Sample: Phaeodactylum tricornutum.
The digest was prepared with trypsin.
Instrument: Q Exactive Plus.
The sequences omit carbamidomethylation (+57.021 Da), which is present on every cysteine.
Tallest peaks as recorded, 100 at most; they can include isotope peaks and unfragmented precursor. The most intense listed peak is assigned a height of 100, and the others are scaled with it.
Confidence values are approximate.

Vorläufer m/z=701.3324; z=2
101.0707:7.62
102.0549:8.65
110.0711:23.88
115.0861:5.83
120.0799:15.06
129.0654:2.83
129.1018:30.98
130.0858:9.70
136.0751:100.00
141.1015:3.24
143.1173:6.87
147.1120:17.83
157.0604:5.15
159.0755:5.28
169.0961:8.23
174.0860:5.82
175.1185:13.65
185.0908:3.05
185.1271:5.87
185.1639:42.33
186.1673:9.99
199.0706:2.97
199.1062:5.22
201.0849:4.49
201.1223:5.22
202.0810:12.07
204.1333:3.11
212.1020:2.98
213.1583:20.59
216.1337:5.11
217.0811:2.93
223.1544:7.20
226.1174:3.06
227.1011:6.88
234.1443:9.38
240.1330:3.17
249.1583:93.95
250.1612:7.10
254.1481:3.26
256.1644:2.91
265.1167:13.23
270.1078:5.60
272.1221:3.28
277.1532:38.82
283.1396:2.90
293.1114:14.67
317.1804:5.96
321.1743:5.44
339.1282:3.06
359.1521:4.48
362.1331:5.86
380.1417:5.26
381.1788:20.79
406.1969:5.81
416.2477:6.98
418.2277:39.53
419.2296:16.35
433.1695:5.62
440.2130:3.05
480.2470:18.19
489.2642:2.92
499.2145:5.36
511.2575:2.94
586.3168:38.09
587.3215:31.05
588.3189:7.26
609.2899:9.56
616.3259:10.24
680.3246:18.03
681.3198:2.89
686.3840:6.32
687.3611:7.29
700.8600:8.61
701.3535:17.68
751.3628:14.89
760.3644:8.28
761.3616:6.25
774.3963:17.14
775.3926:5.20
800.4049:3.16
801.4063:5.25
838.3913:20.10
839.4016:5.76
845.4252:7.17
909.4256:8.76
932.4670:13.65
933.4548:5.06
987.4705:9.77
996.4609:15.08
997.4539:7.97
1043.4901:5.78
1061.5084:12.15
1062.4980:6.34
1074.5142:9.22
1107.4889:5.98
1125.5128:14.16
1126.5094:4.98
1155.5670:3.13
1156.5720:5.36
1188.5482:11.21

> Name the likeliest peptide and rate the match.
{"IYESASAAEVM[+15.9949]SK": "99%"}

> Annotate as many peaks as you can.
102.0549 imm. E; 129.1018 y1-H2O; 130.0858 y1-NH3; 136.0751 imm. Y; 147.1120 y1; 159.0755 int. SA; 199.0706 int. ES-H2O; 201.0849 int. AE; 216.1337 y2-H2O; 217.0811 int. ES; 234.1443 y2; 249.1583 a2; 250.1612 a2+i; 265.1167 int. YE-CO; 272.1221 int. AAE; 277.1532 b2; 293.1114 int. YE; 317.1804 y3-CH4SO; 359.1521 int. SAAE; 362.1331 int. YES-H2O; 380.1417 int. YES; 381.1788 y3; 406.1969 b3; 416.2477 y4-CH4SO; 480.2470 y4; 609.2899 y5; 616.3259 y6-CH4SO; 680.3246 y6; 687.3611 y7-CH4SO; 751.3628 y7; 774.3963 y8-CH4SO; 775.3926 y8-CH4SO+i; 838.3913 y8; 839.4016 y8+i; 909.4256 y9; 932.4670 y10-CH4SO; 996.4609 y10; 1061.5084 y11-CH4SO; 1107.4889 y11-H2O; 1125.5128 y11; 1126.5094 y11+i
Likely also present: LVNSGEDVPAPSSK (2+), giving 213.1583 b2; 321.1743 y3; 418.2277 y4; 489.2642 y5; 586.3168 y6